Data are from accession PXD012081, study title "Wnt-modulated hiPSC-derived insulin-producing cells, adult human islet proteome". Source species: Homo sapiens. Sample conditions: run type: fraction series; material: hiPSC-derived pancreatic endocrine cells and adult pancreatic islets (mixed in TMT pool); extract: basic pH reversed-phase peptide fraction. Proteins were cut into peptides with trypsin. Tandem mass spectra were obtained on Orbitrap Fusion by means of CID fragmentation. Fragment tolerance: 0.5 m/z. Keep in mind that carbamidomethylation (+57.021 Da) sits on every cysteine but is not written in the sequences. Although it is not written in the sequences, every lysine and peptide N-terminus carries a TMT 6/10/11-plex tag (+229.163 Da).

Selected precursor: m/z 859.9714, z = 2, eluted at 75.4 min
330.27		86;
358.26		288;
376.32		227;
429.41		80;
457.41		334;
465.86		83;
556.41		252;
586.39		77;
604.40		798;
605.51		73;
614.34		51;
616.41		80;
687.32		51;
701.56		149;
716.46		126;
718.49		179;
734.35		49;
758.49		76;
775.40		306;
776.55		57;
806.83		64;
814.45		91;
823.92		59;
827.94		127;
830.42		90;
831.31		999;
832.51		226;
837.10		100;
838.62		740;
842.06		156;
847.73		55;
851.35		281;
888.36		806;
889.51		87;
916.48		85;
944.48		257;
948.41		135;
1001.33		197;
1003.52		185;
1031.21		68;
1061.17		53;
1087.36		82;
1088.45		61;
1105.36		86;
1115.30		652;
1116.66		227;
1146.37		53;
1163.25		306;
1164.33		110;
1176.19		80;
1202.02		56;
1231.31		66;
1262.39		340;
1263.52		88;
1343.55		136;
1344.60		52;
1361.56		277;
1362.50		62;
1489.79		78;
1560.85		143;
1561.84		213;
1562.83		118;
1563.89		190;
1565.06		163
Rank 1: QVVCDLGNPMK (high)
Mods: only the fixed ones | Molecular formula: C68[13C]8H129N17[15N]2O21S2 | Calculated mass: 1717.9261 Da | Mass error: +1.3 ppm | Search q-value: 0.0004 | Protein match: Integrin alpha-V (ITGAV, P06756) | Order not fixed by the main ion series: P9-M10
Peak annotations: b5 = 831.31, y6 = 888.36, y3 = 604.40, b8 = 1115.30, y9 = 1262.39, b2 = 457.41, y5 = 775.40, y8 = 1163.25, b1 or y1-H2O = 358.26, y10 = 1361.56, b6 = 944.48, b3 = 556.41, y1 = 376.32, b7 = 1001.33, y7 = 1003.52, y4 = 718.49, b10 = 1343.55, b4 = 716.46, y8 M+1 = 1164.33, b5-NH3 = 814.45, y9 M+1 = 1263.52, y6 M+1 = 889.51, a1 = 330.27, a6 = 916.48, a2 = 429.41, y3-H2O = 586.39, y5-NH3 = 758.49, y3 M+1 = 605.51, y10 M+1 = 1362.50, y5 M+1 = 776.55